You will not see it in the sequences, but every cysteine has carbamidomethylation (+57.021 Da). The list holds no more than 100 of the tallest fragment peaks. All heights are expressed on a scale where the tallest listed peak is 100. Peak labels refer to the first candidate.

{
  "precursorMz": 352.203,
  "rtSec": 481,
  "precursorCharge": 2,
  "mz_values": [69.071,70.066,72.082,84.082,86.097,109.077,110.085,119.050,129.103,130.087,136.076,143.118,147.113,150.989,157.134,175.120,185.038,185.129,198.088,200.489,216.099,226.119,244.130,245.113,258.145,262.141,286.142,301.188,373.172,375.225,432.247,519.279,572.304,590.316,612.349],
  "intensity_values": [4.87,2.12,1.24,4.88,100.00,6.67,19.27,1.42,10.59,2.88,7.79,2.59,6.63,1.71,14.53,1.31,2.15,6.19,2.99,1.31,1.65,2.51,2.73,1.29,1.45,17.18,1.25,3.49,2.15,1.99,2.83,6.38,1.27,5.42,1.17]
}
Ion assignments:
* 147.113 = y1 +K
* 262.141 = y2 +D
* 375.225 = y3 +I
* 432.247 = y4 +G
* 519.279 = y5 +S
* 590.316 = y6 +A
* 185.129 = b2 +IA
* 129.103 = y1-18
* 130.087 = y1-17
* 244.130 = y2-18
* 245.113 = y2-17
* 572.304 = y6-18
* 157.134 = a2
* 198.088 = int(ASG-18)
* 216.099 = int(ASG)
* 258.145 = int(SGI)
* 286.142 = int(GID)
* 373.172 = int(SGID)
* 84.082 = imm K-17
* 86.097 = imm L/I
Putative IDs:
1. IASGIDK (prob. 99%)
Molecular formula: C30H54N8O11
Monoisotopic mass: 702.3912 Da
Bonds covered: 6 of 6
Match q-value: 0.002
Precursor neutral mass: 702.391 Da
Specificity: one end was not made by the enzyme

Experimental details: The proteins had been digested by trypsin. Fragment spectra were generated by HCD and measured on Q Exactive HF.